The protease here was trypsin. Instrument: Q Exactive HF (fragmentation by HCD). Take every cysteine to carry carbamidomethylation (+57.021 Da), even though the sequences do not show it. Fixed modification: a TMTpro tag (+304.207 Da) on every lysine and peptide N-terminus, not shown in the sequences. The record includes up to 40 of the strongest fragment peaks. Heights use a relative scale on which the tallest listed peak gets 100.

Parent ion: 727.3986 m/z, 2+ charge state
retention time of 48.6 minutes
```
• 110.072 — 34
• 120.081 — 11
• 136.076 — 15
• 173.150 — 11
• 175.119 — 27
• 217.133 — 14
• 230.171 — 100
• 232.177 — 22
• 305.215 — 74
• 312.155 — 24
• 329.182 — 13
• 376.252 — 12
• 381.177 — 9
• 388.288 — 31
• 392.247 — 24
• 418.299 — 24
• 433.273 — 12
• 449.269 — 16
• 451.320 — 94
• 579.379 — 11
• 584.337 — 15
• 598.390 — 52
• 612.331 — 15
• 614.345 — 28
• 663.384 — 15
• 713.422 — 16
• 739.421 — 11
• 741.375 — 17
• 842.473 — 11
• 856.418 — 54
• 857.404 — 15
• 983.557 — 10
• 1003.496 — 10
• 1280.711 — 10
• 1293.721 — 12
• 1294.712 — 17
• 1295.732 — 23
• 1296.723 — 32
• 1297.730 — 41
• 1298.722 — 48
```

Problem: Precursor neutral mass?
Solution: The calculation (m/z − 1.00728) × 2 returns 1452.783 Da.

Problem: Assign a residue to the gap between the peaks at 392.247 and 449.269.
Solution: Gap: 57.022 | Match: glycine (G) | Residue mass: 57.021

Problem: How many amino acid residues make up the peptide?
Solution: It contains 7 residues.

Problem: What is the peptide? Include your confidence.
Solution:
* SGYEDFK | very high

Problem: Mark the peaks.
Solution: F immonium 120.08 | Y immonium 136.08 | whole tag 305.22 | b1 392.25 | b2 449.27 | y1 451.32 | a3 584.34 | y2 598.39 | b3 612.33 | y3 713.42 | b4 741.38

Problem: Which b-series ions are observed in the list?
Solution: b1, b2, b3 and b4.

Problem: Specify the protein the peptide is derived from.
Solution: Protein MET1, chloroplastic (MET1, Q94BS2), residues 283 to 289; it is shared, with other genes numbering 1.